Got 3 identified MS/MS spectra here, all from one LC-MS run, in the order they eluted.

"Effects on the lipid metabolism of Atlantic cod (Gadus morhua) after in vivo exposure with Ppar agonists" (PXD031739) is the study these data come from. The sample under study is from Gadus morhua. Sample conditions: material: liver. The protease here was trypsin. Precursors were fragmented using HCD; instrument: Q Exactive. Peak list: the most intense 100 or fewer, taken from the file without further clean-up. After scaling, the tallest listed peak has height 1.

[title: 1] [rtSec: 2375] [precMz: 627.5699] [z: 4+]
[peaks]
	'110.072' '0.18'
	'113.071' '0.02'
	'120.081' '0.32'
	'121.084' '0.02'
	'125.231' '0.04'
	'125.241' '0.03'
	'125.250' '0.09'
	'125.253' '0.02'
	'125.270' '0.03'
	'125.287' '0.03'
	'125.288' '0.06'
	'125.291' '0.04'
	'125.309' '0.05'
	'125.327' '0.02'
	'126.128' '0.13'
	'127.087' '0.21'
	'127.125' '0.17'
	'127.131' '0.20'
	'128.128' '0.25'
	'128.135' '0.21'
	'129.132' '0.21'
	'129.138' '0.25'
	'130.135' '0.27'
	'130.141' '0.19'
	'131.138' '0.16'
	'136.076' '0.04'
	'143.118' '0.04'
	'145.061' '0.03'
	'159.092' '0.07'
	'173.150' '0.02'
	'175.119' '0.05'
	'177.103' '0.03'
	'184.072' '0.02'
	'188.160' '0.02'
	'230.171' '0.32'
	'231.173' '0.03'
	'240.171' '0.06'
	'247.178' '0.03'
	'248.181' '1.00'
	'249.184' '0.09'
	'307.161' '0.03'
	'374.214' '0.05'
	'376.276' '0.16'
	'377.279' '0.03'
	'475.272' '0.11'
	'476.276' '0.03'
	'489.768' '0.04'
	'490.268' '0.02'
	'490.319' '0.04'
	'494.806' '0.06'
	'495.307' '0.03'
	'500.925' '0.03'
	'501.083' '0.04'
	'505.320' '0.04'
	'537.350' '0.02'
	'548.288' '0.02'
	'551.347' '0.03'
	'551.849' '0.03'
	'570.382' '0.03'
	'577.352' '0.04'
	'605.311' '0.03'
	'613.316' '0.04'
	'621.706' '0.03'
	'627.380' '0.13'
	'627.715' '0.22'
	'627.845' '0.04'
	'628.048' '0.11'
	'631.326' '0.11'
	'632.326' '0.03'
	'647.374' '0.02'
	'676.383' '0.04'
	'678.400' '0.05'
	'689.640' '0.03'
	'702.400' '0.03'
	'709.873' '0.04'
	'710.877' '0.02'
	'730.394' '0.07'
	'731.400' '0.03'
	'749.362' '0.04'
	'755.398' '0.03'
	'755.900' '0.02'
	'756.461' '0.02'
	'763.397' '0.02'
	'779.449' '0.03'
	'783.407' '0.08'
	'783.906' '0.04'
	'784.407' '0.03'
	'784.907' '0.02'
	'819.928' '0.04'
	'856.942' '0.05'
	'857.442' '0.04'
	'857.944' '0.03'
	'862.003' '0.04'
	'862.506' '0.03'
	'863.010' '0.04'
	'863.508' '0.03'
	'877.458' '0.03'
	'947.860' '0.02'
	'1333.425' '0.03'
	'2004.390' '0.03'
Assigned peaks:
| m/z | ion |
|---|---|
| 175.12 | y1+ |
| 374.21 | y4+ |
| 709.87 | y11++ |
| 783.41 | y12++ |
| 856.94 | y13++ |
| 631.33 | b5-CH4SO+ |
| 730.39 | b6-CH4SO+ |
| 877.46 | b7-CH4SO+ |
| 120.08 | imm(F) |
| 230.17 | cleaved tag |
| 126.13 | reporter |
| 127.13 | reporter |
| 127.13 | reporter |
| 128.13 | reporter |
| 128.14 | reporter |
| 129.13 | reporter |
| 129.14 | reporter |
| 130.14 | reporter |
| 130.14 | reporter |
| 131.14 | reporter |
| 121.08 | imm(F) M+1 |
| 231.17 | cleaved tag M+1 |
| 632.33 | b5-CH4SO+ M+1 |
| 731.40 | b6-CH4SO+ M+1 |
| 783.91 | y12++ M+1 |
| 784.41 | y12++ M+2 |
| 784.91 | y12++ M+3 |
| 857.44 | y13++ M+1 |
| 857.94 | y13++ M+2 |
Rank 1: (+229.16)-SGM(+15.99)SSVFFNK(+229.16)GENC(+57.02)IAAGR with an M+1 precursor (prob. 90%)
Elemental formula: C101[13C]8H174N28[15N]2O33S2
Organism: Gadus morhua

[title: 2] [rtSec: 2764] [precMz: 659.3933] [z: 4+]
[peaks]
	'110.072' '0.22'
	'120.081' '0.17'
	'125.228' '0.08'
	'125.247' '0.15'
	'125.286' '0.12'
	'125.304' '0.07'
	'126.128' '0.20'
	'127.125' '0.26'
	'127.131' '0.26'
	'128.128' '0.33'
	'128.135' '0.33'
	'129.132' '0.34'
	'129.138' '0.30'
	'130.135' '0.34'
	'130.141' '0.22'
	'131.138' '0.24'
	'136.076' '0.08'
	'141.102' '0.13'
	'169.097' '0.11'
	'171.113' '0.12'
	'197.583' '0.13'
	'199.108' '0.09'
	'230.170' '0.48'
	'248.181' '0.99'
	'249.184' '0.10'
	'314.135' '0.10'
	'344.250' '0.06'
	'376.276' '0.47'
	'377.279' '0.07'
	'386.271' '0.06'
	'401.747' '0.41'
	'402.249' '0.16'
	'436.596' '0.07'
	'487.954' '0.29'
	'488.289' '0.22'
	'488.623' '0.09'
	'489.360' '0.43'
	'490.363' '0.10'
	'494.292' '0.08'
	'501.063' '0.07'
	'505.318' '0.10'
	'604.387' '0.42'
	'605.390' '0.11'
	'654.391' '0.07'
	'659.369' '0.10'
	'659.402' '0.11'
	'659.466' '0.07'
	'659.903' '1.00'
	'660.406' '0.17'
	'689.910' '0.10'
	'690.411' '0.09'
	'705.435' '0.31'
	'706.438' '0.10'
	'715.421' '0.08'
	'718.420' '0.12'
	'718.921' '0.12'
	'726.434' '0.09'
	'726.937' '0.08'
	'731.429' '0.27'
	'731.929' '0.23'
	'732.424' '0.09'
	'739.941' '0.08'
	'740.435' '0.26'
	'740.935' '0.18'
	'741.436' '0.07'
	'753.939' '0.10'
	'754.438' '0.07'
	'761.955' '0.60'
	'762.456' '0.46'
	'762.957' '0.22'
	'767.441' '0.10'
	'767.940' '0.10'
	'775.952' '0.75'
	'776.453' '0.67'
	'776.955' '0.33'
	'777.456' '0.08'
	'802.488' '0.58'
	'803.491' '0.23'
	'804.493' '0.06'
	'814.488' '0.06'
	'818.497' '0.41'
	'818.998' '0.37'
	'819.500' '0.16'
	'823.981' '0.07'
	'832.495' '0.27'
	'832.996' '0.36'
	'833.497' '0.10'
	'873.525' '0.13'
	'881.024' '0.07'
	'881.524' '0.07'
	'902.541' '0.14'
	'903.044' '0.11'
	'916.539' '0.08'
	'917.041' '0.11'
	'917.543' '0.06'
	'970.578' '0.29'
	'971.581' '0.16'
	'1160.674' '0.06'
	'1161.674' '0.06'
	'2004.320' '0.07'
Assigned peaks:
| m/z | ion |
|---|---|
| 376.28 | y1+ |
| 489.36 | y2+ |
| 604.39 | y3+ |
| 705.44 | y4+ |
| 802.49 | y5+ |
| 401.75 | y5++ |
| 873.53 | y6+ |
| 970.58 | y7+ |
| 386.27 | b1+ |
| 654.39 | b10++ |
| 436.60 | b10+++ |
| 689.91 | b11++ |
| 740.44 | b12++ |
| 775.95 | b13++ |
| 832.50 | b14++ |
| 881.02 | b15++ |
| 916.54 | b16++ |
| 718.92 | y12-H2O++ |
| 731.43 | b12-H2O++ |
| 767.44 | b13-NH3++ |
| 823.98 | b14-NH3++ |
| 141.10 | internal PA-CO |
| 169.10 | internal PA |
| 171.11 | internal PT-CO |
| 199.11 | internal PT |
| 314.14 | internal PTD |
| 230.17 | cleaved tag |
| 126.13 | reporter |
| 127.13 | reporter |
| 127.13 | reporter |
| 128.13 | reporter |
| 128.14 | reporter |
| 129.13 | reporter |
| 129.14 | reporter |
| 130.14 | reporter |
| 130.14 | reporter |
| 131.14 | reporter |
| 377.28 | y1+ M+1 |
| 402.25 | y5++ M+1 |
| 490.36 | y2+ M+1 |
| 605.39 | y3+ M+1 |
| 690.41 | b11++ M+1 |
| 706.44 | y4+ M+1 |
| 731.93 | b12-H2O++ M+1 |
| 732.42 | b12-H2O++ M+2 |
| 740.94 | b12++ M+1 |
| 741.44 | b12++ M+2 |
| 767.94 | b13-NH3++ M+1 |
| 776.45 | b13++ M+1 |
| 776.96 | b13++ M+2 |
| 777.46 | b13++ M+3 |
| 803.49 | y5+ M+1 |
| 804.49 | y5+ M+2 |
| 833.00 | b14++ M+1 |
| 833.50 | b14++ M+2 |
| 881.52 | b15++ M+1 |
| 917.04 | b16++ M+1 |
| 917.54 | b16++ M+2 |
| 971.58 | y7+ M+1 |
Rank 1: (+229.16)-RPSRPLVGSQATAIPAPTDLK(+229.16) with an M+1 precursor (prob. 99%)
Elemental formula: C111[13C]8H203N31[15N]2O33
Organism: Gadus morhua

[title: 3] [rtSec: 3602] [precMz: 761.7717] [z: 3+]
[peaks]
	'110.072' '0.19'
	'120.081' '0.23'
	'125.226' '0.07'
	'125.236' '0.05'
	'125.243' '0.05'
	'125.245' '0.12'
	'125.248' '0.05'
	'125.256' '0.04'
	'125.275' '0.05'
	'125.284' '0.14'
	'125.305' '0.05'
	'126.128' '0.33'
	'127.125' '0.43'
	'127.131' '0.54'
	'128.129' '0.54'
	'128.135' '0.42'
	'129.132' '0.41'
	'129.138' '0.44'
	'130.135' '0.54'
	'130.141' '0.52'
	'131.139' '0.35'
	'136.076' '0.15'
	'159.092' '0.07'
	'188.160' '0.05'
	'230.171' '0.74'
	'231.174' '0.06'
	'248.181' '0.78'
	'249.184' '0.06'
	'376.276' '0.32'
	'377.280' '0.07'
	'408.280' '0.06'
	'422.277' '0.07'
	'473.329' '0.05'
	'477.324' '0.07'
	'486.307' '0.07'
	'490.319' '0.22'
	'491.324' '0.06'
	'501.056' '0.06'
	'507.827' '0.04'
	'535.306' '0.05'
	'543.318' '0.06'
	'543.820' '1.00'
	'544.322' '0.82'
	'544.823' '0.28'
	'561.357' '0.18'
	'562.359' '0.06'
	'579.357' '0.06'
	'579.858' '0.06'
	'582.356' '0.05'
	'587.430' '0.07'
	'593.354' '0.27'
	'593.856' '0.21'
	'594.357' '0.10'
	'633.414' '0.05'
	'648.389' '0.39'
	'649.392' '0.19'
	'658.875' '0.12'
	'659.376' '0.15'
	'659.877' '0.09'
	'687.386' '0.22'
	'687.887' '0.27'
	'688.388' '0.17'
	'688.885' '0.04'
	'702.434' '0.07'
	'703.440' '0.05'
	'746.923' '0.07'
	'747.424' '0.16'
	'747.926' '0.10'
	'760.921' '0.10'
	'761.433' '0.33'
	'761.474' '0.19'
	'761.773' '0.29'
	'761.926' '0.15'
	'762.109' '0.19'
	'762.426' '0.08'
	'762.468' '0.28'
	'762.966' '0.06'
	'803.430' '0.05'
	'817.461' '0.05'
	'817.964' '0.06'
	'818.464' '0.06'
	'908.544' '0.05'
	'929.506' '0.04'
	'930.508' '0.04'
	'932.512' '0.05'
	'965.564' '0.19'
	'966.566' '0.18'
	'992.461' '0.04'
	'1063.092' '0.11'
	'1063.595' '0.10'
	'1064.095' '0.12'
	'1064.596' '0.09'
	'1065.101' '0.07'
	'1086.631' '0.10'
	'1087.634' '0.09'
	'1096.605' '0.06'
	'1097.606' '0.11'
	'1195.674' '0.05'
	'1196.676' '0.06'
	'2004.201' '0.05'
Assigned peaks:
| m/z | ion |
|---|---|
| 376.28 | y1+ |
| 490.32 | y2+ |
| 561.36 | y3+ |
| 648.39 | y4+ |
| 908.54 | y6+ |
| 965.56 | y7+ |
| 1096.61 | y8+ |
| 1195.67 | y9+ |
| 587.43 | b1+ |
| 422.28 | b3++ |
| 486.31 | b4++ |
| 1086.63 | b5+ |
| 543.82 | b5++ |
| 593.35 | b6++ |
| 658.88 | b7++ |
| 687.39 | b8++ |
| 817.46 | b10++ |
| 535.31 | b5-NH3++ |
| 120.08 | imm(F) |
| 230.17 | cleaved tag |
| 126.13 | reporter |
| 127.13 | reporter |
| 127.13 | reporter |
| 128.13 | reporter |
| 128.14 | reporter |
| 129.13 | reporter |
| 129.14 | reporter |
| 130.14 | reporter |
| 130.14 | reporter |
| 131.14 | reporter |
| 231.17 | cleaved tag M+1 |
| 377.28 | y1+ M+1 |
| 491.32 | y2+ M+1 |
| 544.32 | b5++ M+1 |
| 544.82 | b5++ M+2 |
| 562.36 | y3+ M+1 |
| 593.86 | b6++ M+1 |
| 594.36 | b6++ M+2 |
| 649.39 | y4+ M+1 |
| 659.38 | b7++ M+1 |
| 659.88 | b7++ M+2 |
| 687.89 | b8++ M+1 |
| 688.39 | b8++ M+2 |
| 688.89 | b8++ M+3 |
| 817.96 | b10++ M+1 |
| 818.46 | b10++ M+2 |
| 966.57 | y7+ M+1 |
| 1087.63 | b5+ M+1 |
| 1097.61 | y8+ M+1 |
| 1196.68 | y9+ M+1 |
Rank 1: (+229.16)-K(+229.16)QQQDVMGFLSANK(+229.16) with an M+2 precursor (prob. 99%)
Elemental formula: C92[13C]12H172N23[15N]3O28S
Organism: Gadus morhua